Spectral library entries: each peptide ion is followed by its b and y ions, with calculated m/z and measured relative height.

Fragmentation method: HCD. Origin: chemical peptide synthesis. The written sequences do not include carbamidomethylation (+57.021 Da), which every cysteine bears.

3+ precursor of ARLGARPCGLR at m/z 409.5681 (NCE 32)
BEGIN PEAKS
175.119:0.54 [y1]
228.146:0.13 [b2]
288.203:0.02 [y2]
301.658:0.30 [y5^2]
313.198:0.23 [b6^2]
341.230:0.04 [b3]
345.224:0.18 [y3]
379.708:0.02 [y6^2]
398.251:0.09 [b4]
415.227:0.03 [y7^2]
441.740:0.04 [b8^2]
443.737:0.54 [y8^2]
469.288:0.20 [b5]
470.251:0.29 [b9^2]
500.279:1.00 [y9^2]
505.255:0.32 [y4]
526.793:0.22 [b10^2]
602.308:0.62 [y5]
END PEAKS

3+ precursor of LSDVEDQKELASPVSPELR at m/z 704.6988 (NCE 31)
BEGIN PEAKS
175.119:0.06 [y1]
201.123:0.19 [b2]
257.653:0.04 [y4^2]
288.203:0.17 [y2]
301.169:0.03 [y5^2]
316.150:0.30 [b3]
399.229:0.58 [y7^2]
415.219:0.08 [b4]
417.246:0.02 [y3]
442.745:0.14 [y8^2]
458.225:0.01 [b8^2]
514.298:0.32 [y4]
522.746:0.07 [b9^2]
544.261:0.06 [b5]
579.288:0.03 [b10^2]
601.330:0.68 [y5]
614.806:0.02 [b11^2]
658.322:0.03 [b12^2]
659.288:0.04 [b6]
663.375:0.03 [y12^2]
700.399:0.27 [y6]
706.849:0.01 [b13^2]
727.404:0.04 [y13^2]
784.918:0.05 [y14^2]
787.347:0.06 [b7]
797.452:1.00 [y7]
849.439:0.12 [y15^2]
884.484:0.42 [y8]
898.973:0.05 [y16^2]
915.442:0.03 [b8]
955.521:0.24 [y9]
956.487:0.24 [y17^2]
1000.003:0.12 [y18^2]
1044.484:0.14 [b9]
1068.605:0.07 [y10]
1157.568:0.05 [b10]
1197.647:0.07 [y11]
1228.606:0.06 [b11]
1315.638:0.06 [b12]
1325.742:0.02 [y12]
END PEAKS

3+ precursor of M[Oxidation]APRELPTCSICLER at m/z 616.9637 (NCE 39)
BEGIN PEAKS
175.119:0.69 [y1]
219.080:0.27 [b2]
301.142:0.11 [b5^2]
304.162:0.16 [y2]
357.684:0.13 [b6^2]
406.210:0.04 [b7^2]
417.246:0.21 [y3]
472.234:0.03 [b4]
577.276:1.00 [y4]
601.276:0.38 [b5]
690.360:0.46 [y5]
714.360:0.74 [b6]
777.392:0.80 [y6]
815.906:0.30 [y13^2]
912.461:0.07 [b8]
937.423:0.49 [y7]
1038.471:0.26 [y8]
1135.523:0.18 [y9]
END PEAKS

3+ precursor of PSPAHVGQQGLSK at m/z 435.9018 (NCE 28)
BEGIN PEAKS
147.113:0.25 [y1]
185.092:0.40 [b2]
234.145:0.19 [y2]
245.624:0.17 [b5^2]
295.158:0.05 [b6^2]
353.182:0.05 [b4]
404.250:0.06 [y4]
408.732:0.05 [y8^2]
477.262:0.34 [y9^2]
480.238:0.18 [b10^2]
490.241:0.19 [b5]
512.780:0.13 [y10^2]
561.307:1.00 [y11^2]
604.823:0.77 [y12^2]
717.389:0.47 [y7]
816.457:0.17 [y8]
953.516:0.05 [y9]
END PEAKS

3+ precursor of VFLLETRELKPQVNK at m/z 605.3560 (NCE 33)
BEGIN PEAKS
147.113:0.21 [y1]
247.144:0.39 [b2]
261.156:0.16 [y2]
293.171:0.04 [y5^2]
360.224:0.09 [y3]
360.228:0.09 [b3]
585.336:0.26 [y5]
606.857:0.09 [y10^2]
671.378:0.21 [y11^2]
727.920:0.44 [y12^2]
727.922:0.44 [b12^2]
784.462:1.00 [y13^2]
834.478:0.12 [b14^2]
857.996:0.22 [y14^2]
END PEAKS

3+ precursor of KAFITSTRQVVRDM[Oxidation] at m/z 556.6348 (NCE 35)
BEGIN PEAKS
166.053:0.40 [y1]
200.139:0.10 [b2]
281.080:0.04 [y2]
347.208:0.04 [b3]
437.181:0.03 [y3]
460.292:0.01 [b4]
536.250:0.03 [y4]
554.282:0.05 [y9^2]
566.827:0.01 [b10^2]
604.806:0.31 [y10^2]
616.362:0.04 [b11^2]
635.318:0.04 [y5]
661.348:0.39 [y11^2]
734.882:0.81 [y12^2]
763.377:0.05 [y6]
770.401:1.00 [y13^2]
END PEAKS

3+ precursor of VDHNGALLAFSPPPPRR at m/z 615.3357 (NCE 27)
BEGIN PEAKS
175.119:0.41 [y1]
352.162:0.27 [b3]
360.219:0.57 [y6^2]
403.735:0.16 [y7^2]
466.204:0.07 [b4]
563.288:0.06 [b11^2]
569.330:0.08 [y10^2]
611.814:0.08 [b12^2]
622.378:0.20 [y5]
625.872:0.19 [y11^2]
689.901:0.61 [y13^2]
707.347:0.14 [b7]
719.431:0.15 [y6]
746.923:1.00 [y14^2]
806.463:0.11 [y7]
815.452:0.17 [y15^2]
820.431:0.13 [b8]
835.444:0.07 [b16^2]
872.966:0.13 [y16^2]
891.468:0.11 [b9]
END PEAKS

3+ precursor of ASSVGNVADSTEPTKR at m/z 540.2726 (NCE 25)
BEGIN PEAKS
159.076:0.14 [b2]
175.119:0.01 [y1]
246.108:0.02 [b3]
251.161:0.01 [y4^2]
303.214:0.01 [y2]
315.682:0.01 [y5^2]
345.177:0.02 [b4]
366.206:0.01 [y6^2]
402.198:0.01 [b5]
404.262:0.01 [y3]
409.722:0.02 [y7^2]
467.235:0.02 [y8^2]
501.314:0.04 [y4]
502.754:0.11 [y9^2]
516.241:0.01 [b6]
552.288:0.06 [y10^2]
609.310:0.12 [y11^2]
615.310:0.01 [b7]
630.357:0.01 [y5]
637.820:1.00 [y12^2]
686.347:0.01 [b8]
687.355:0.25 [y13^2]
722.849:0.01 [b15^2]
730.871:0.59 [y14^2]
774.387:0.10 [y15^2]
801.374:0.01 [b9]
818.437:0.02 [y7]
933.464:0.02 [y8]
1004.501:0.02 [y9]
1103.569:0.01 [y10]
1274.634:0.01 [y12]
END PEAKS